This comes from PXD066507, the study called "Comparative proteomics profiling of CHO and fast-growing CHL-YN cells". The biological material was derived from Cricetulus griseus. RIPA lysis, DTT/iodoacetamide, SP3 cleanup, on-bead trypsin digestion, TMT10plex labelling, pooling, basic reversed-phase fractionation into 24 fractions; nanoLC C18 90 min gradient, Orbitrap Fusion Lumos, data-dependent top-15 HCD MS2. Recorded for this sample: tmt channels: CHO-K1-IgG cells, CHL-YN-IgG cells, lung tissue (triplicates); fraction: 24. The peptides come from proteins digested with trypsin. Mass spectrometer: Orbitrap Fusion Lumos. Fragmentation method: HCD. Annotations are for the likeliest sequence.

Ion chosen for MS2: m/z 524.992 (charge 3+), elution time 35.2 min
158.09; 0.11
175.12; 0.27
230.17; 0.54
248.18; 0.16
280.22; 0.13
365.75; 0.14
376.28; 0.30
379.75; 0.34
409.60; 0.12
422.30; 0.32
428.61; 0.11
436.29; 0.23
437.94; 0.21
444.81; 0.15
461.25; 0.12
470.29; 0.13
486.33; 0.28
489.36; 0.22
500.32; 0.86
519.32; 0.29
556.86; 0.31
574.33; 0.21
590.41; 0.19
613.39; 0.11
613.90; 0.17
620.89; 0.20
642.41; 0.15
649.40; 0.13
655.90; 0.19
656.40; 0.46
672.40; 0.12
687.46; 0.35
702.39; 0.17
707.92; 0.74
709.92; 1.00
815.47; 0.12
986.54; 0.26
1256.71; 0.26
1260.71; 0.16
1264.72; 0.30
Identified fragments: 158.09: y1-NH3, 175.12: y1, 230.17: whole tag, 379.75: b3++, 436.29: b4++, 461.25: y4, 500.32: b5++, 519.32: p-NH3+++, 556.86: b6++, 574.33: y5, 620.89: b7++, 649.40: b8++, 702.39: y6, 815.47: y7, 986.54: y9
Match: [+229.1629]-K[+229.1629]GNLQLQGTR (99%)
Modifications: a TMT 6/10/11-plex tag on the N-terminus and a TMT 6/10/11-plex tag on K1 | Chemical formula: C62[13C]8H123N19[15N]2O19 | Intensity explained: 39% | Cleavages seen: 8 of 9 | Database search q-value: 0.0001 | Precursor neutral mass: 1571.954 Da | Residues whose order the peaks leave open: G2-N3